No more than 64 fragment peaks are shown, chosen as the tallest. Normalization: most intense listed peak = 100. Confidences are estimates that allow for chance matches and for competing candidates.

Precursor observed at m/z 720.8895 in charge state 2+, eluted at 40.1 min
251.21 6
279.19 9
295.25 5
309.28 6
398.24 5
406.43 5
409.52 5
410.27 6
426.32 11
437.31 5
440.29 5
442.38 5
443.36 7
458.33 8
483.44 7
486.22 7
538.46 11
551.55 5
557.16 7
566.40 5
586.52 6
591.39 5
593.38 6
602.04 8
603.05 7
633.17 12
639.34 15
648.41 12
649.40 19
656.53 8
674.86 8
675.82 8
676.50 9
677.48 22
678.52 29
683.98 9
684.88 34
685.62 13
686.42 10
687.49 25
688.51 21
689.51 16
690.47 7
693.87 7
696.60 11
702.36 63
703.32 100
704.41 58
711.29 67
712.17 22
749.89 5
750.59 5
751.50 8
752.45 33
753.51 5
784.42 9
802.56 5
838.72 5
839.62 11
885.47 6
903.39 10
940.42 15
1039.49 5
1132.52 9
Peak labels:
ion	m/z
y2	309.28
y3	437.31
y4	538.46
y5	639.34
y6	752.45
y7	839.62
y8	940.42
y9	1039.49
b8	802.56
b9	903.39
b11	1132.52
b5-H2O	483.44
b8-H2O	784.42
b9-H2O	885.47
y6 isotope	753.51
ID: NVTSVTSLTTQQR[+6.0201] [very high, 99%]
PTMs: a heavy SILAC label on R13
Formula: C52[13C]6H103N19O23
Calculated monoisotopic mass: 1439.7675 Da
Mass error: -2.2 ppm
Bonds covered: 8 of 12
Source protein: Myb-binding protein 1A (Mybbp1a, Q7TPV4)
Neutral mass: 1439.764 Da

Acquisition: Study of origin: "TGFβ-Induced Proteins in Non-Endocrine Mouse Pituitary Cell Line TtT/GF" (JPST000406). The sample derives from Mus musculus. The sample: strain: TtT/GF; material: cultured cells; silac mix: vehicle (light) and TGFβ (heavy); fraction: fraction 21. Proteins were digested with trypsin. Spectra were acquired on LTQ Orbitrap. Low-resolution MS/MS; allow 0.5 m/z on fragment masses.